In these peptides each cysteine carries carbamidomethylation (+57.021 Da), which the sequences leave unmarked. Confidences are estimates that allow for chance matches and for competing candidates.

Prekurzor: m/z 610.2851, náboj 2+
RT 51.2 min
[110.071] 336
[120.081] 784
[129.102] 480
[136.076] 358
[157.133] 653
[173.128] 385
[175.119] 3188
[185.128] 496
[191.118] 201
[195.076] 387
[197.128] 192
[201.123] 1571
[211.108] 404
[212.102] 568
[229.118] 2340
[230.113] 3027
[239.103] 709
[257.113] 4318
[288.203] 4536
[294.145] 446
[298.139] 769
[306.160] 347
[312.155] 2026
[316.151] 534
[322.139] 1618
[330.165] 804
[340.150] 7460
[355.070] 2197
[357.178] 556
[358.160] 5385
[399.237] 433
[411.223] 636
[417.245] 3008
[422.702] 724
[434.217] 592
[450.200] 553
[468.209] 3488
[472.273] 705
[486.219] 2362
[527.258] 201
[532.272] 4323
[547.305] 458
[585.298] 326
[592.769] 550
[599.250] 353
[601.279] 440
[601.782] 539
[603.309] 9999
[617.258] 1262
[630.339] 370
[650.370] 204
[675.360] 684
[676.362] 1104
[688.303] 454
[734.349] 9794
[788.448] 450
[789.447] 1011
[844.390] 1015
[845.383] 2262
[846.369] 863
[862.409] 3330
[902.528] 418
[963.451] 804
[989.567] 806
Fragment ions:
mz,ion
603.309,y5
734.349,y6
340.150,b3-H2O
358.160,b3
288.203,y2
532.272,y4
468.209,b4-H2O
862.409,y7
175.119,y1
417.245,y3
486.219,b4
845.383,y7-NH3
201.123,internal-LS
617.258,b5
844.390,y7-H2O
330.165,a3
422.702,y7-H2O(2+)
601.782,precursor-H2O(2+)+i
688.303,b6
601.279,precursor-H2O(2+)
399.237,y3-H2O
173.128,internal-LS-CO
599.250,b5-H2O
585.298,y5-H2O
Sequences that fit:
1. (ac)-DLSQMADELR [near certain, 99%]
Modified residues: acetylation on the N-terminus
Theoretical neutral mass: 1218.5551 Da
Matched intensity: 66%
From protein: N-alpha-acetyltransferase 11 (NAA11, Q9BSU3)
Residues: 150-159
Taxon: Homo sapiens
Probably mixed in: DLSLLQIQMR (2+), giving b2 229.118, y2 306.160, b3 316.151, y3 434.217, y4 547.305, y5 675.360, y6 788.448

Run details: Origin (species): Homo sapiens. For digestion, trypsin was used. MS2 fragmentation method: HCD.